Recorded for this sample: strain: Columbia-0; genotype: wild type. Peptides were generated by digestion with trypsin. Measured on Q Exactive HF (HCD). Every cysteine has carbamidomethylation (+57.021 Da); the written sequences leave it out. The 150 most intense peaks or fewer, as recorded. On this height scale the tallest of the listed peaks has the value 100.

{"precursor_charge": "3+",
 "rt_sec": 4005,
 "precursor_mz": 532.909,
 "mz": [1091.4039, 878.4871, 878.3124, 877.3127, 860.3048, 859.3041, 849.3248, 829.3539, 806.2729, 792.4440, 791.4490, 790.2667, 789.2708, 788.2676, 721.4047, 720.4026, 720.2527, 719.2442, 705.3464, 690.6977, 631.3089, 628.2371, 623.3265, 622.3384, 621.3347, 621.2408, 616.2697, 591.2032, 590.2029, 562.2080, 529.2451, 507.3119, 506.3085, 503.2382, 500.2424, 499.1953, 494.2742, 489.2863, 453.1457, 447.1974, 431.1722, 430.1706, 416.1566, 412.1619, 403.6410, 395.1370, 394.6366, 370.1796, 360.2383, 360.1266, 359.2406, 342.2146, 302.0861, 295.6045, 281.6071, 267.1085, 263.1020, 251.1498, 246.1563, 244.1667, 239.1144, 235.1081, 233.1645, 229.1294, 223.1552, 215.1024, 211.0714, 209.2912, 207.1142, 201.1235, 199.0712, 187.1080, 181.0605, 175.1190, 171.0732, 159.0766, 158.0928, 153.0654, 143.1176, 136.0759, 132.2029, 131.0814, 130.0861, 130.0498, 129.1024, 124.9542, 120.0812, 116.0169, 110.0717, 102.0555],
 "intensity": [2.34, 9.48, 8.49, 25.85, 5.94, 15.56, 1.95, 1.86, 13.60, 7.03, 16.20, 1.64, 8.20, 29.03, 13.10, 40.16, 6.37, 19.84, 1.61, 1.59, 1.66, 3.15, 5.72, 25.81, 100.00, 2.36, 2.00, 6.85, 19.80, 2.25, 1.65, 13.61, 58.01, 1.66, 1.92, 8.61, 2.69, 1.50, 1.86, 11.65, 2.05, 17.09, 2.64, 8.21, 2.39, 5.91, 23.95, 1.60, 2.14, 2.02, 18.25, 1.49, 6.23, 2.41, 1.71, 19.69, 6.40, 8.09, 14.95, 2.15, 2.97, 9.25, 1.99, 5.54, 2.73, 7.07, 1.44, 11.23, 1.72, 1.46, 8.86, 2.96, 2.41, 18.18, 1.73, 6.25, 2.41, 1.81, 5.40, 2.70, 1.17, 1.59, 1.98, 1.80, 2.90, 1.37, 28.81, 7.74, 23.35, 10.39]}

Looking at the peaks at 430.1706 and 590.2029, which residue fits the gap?
Difference 160.0323, in line with cysteine (C) with carbamidomethylation (residue mass 160.0306).

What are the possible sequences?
{"HEYCESAVDFIAR": "99%"}

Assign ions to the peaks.
102.06 = immonium E | 110.07 = immonium H | 120.08 = immonium F | 131.08 = internal-SA-CO | 136.08 = immonium Y | 158.09 = y1-NH3 | 159.08 = internal-SA | 175.12 = y1 | 187.11 = internal-VD-CO | 215.10 = internal-VD | 229.13 = y2-NH3 | 235.11 = internal-DF-CO | 239.11 = a2 | 246.16 = y2 | 263.10 = internal-DF | 267.11 = b2 | 295.60 = b4^2 | 342.21 = y3-NH3 | 359.24 = y3 | 360.13 = b5^2 | 394.64 = b6-H2O^2 | 395.14 = b6-H2O^2 iso1 | 403.64 = b6^2 | 412.16 = b3-H2O | 430.17 = b3 | 431.17 = b3 iso1 | 453.15 = internal-EYC | 489.29 = y4-NH3 | 506.31 = y4 | 507.31 = y4 iso1 | 562.21 = a4 | 590.20 = b4 | 591.20 = b4 iso1 | 621.33 = y5 | 622.34 = y5 iso1 | 719.24 = b5 | 720.25 = b5 iso1 | 720.40 = y6 | 721.40 = y6 iso1 | 788.27 = b6-H2O | 789.27 = b6-H2O iso1 | 791.45 = y7 | 806.27 = b6 | 859.30 = b7-H2O | 860.30 = b7-H2O iso1 | 877.31 = b7 | 878.31 = b7 iso1 | 1091.40 = b9

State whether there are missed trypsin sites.
No.